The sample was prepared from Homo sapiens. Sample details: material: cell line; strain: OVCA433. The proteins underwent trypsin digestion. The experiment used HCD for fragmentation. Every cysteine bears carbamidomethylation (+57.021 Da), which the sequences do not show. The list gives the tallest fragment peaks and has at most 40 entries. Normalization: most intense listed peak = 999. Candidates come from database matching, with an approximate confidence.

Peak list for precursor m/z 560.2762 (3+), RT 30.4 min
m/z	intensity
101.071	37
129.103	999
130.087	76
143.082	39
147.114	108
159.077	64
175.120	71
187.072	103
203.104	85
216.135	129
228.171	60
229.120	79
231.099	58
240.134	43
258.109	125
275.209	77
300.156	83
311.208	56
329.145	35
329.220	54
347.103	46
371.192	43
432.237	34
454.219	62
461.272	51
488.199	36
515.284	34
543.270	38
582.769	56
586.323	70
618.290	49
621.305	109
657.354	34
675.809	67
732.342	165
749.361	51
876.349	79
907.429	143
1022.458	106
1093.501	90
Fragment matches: {"y1": 147.114, "y2": 275.209, "y4": 461.272, "y5": 621.305, "y6": 749.361, "y8": 907.429, "y8++": 454.219, "y9": 1022.458, "y10": 1093.501, "y11++": 582.769, "y12++": 618.290, "y13++": 675.809, "y14++": 732.342, "b2": 216.135, "b3": 329.220, "b5": 515.284, "b6": 586.323, "b7": 657.354, "y1-H2O": 129.103, "y1-NH3": 130.087, "b3-H2O": 311.208, "internal AA": 143.082, "internal GT": 159.077, "internal DA": 187.072, "internal LD": 229.120, "internal DAA": 258.109, "internal LDA": 300.156, "internal DAAA": 329.145, "internal CGE": 347.103, "internal LDAA": 371.192, "Imm-Q": 101.071}
Top candidate: SKLDAAADGTQCGEKK
Conf.: 99%
Mods: only the fixed ones
Chemical formula: C67H115N21O27S
Calculated mass: 1677.7992 Da
Error: +4.5 ppm
Explained intensity: 87%
Source protein: A disintegrin and metalloproteinase with thrombospondin motifs 12 (ADAMTS12, P58397)
Organism: Homo sapiens
Order taken from the database: S1-K2, G9-T10, G13-E14